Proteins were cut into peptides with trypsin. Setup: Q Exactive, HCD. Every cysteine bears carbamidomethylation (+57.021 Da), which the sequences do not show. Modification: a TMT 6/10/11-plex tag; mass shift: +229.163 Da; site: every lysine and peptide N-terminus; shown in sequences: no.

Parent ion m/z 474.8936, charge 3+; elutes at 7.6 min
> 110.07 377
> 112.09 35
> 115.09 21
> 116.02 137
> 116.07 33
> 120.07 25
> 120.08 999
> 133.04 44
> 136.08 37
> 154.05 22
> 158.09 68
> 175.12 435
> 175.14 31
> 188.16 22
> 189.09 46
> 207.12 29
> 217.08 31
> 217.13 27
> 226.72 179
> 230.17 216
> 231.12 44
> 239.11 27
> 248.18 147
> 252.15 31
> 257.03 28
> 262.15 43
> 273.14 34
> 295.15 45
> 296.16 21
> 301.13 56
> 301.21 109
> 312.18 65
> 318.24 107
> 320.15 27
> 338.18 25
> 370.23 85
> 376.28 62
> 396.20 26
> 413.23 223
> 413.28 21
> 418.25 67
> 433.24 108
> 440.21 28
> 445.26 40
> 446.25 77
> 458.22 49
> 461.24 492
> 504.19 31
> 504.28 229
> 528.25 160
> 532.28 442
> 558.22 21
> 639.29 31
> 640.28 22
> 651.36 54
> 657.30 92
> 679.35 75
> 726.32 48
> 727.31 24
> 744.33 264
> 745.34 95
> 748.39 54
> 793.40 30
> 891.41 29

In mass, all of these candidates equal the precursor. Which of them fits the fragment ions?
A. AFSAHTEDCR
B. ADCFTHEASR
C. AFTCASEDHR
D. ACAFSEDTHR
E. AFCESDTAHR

D = ACAFSEDTHR.

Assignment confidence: 90%
Explained peaks: immonium H at 110.07, immonium R-NH3 at 112.09, immonium F at 120.08, immonium C(cam) at 133.04, y1-NH3 at 158.09, y1 at 175.12, SE-CO internal at 189.09, y3++ at 207.12, SE internal at 217.08, whole tag at 230.17, TH internal at 239.11, y2-NH3 at 295.15, y2-NH3 isotope at 296.16, b1 at 301.21, y2 at 312.18, y5-H2O++ at 320.15, y3-NH3 at 396.20, y3 at 413.23, a2 at 433.24, b2 at 461.24, a3 at 504.28, y4 at 528.25, b3 at 532.28, y5-H2O at 639.29, y5-H2O isotope at 640.28, a4 at 651.36, y5 at 657.30, b4 at 679.35, y6-H2O at 726.32, y6-NH3 at 727.31, y6 at 744.33, y6 isotope at 745.34, y7 at 891.41